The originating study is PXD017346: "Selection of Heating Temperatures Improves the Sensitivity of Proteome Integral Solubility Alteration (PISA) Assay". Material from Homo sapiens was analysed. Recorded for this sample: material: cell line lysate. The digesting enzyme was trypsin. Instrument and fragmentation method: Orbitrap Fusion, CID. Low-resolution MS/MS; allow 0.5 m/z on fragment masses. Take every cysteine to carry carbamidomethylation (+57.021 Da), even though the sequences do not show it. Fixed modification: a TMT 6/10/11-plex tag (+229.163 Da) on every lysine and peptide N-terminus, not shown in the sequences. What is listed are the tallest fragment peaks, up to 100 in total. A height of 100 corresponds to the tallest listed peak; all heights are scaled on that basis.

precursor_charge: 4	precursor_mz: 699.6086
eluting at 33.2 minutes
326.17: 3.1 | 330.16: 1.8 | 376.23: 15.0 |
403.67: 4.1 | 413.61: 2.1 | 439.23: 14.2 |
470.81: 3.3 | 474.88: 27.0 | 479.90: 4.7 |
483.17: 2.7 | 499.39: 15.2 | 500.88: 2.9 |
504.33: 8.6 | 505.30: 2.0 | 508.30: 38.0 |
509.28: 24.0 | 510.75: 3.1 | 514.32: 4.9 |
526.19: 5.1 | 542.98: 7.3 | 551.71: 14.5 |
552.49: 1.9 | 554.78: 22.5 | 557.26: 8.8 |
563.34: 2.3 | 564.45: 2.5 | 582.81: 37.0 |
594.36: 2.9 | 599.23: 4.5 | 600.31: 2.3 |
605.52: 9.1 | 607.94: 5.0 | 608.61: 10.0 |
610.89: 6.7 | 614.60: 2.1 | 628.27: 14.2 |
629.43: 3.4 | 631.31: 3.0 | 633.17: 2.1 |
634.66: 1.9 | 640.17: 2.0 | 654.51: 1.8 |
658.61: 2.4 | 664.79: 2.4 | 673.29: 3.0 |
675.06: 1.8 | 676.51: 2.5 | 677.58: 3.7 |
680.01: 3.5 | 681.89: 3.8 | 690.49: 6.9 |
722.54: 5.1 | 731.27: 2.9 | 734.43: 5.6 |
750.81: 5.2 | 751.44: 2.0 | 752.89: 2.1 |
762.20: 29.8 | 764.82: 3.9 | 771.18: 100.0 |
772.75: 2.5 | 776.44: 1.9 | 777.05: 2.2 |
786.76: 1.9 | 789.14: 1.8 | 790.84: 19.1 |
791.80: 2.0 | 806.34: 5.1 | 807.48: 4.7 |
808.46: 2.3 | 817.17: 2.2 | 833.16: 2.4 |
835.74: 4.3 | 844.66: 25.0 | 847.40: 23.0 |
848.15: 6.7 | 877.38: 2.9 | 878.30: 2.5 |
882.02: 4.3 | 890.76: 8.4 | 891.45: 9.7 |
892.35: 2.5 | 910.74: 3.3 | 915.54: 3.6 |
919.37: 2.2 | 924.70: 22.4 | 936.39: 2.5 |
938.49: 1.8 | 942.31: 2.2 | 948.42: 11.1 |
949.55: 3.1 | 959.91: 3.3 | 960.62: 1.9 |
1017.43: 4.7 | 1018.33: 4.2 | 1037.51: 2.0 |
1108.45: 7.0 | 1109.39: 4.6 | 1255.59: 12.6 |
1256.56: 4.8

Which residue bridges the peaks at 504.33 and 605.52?
The gap comes to 101.19. The residue that fits is threonine (T), residue mass 101.05.

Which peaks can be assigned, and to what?
y1 +K (376.23), y2 +Q (504.33), y3 +T (605.52), y7++ (508.30), y8++ +S (551.71), y9++ +I (608.61), y11++ +DI (722.54), y12++ +P (771.18), y13++ +F (844.66), y14++ +C (924.70), b5 (806.34), b6 +A (877.38), b6++ (439.23), b7 +A (948.42), b7++ (474.88), b8 +C (1108.45), b8++ (554.78), b9 +F (1255.59), b9++ (628.27), b12++ +PDI (790.84), b13++ +I (847.40), b14++ +S (890.76), y2 isotope (505.30), b7 isotope (949.55), b8 isotope (1109.39), b9 isotope (1256.56)

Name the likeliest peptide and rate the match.
MTSQEAACFPDIISGPQQTQK
Estimated confidence: 99%
Other candidates: none

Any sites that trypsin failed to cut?
No site was missed.

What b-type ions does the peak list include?
b5, b6, b7, b8, b9, b12, b13 and b14.

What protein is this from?
Lysine-specific histone demethylase 1A (KDM1A, O60341), residues 188 to 208.

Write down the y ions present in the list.
y1, y2, y3, y7, y8, y9, y11, y12, y13 and y14.